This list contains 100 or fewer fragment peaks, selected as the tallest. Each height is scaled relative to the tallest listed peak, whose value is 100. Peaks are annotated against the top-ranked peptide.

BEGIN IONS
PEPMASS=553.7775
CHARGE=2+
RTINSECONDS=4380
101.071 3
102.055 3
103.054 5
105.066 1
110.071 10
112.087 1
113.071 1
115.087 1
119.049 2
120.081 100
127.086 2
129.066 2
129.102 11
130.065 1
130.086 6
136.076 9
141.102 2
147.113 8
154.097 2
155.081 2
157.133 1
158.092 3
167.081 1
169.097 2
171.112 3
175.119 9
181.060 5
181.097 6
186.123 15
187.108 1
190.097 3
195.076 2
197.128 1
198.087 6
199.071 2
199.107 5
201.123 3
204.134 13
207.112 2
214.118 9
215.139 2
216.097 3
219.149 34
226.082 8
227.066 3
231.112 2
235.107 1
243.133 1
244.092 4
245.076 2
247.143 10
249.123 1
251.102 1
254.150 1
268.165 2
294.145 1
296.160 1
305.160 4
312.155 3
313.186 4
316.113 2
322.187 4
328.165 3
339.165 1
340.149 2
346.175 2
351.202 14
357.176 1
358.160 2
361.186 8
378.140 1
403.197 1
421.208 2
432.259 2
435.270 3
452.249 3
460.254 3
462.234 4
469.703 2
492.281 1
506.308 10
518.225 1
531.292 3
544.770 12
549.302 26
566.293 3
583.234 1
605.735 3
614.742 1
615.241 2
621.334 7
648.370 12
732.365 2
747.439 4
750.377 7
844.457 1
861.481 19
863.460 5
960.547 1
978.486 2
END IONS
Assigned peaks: y1+ +R 175.119, y2+ +F 322.187, y3+ +I 435.270, y4+ +A 506.308, y5+ +D 621.334, y6+ +E 750.377, y7+ +I 863.460, y8+ +D 978.486, b2+ +QD 244.092, b3+ +I 357.176, y1-NH3+ 158.092, y2-NH3+ 305.160, y6-H2O+ 732.365, b2-H2O+ 226.082, b2-NH3+ 227.066, b3-H2O+ 339.165, b3-NH3+ 340.149, b5-H2O+ 583.234, a1+ 101.071, a2+ 216.097, precursor-H2O++ 544.770, internal-EDA 316.113, internal-DIE 358.160, immonium E 102.055, immonium R-NH3 112.087, immonium F 120.081
Call: QDIEDAIFR - very strong
Formula: C48H75N13O17 | Precursor error: +0.1 ppm | Cleavages seen: 8 of 8 | Source protein: BMA-EMB-4 (bma-emb-4, A0A0K0JR58) | Location: 478-486 | Taxon: Brugia malayi | Order not shown by the fragments: none
Looks chimeric with: FVNVVPTFGK [z=2] - y1+ 147.113, y2+ 204.134, b2+ 247.143, y3+ 351.202, b3+ 361.186, y4+ 452.249, b4+ 460.254, y5+ 549.302, y6+ 648.370, y7+ 747.439, y8+ 861.481, y9+ 960.547

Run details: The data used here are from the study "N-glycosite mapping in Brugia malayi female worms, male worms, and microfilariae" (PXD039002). The sample was obtained from Brugia malayi. Digestion protease: trypsin. The fragmentation method was HCD, and the measurements were made on Q Exactive.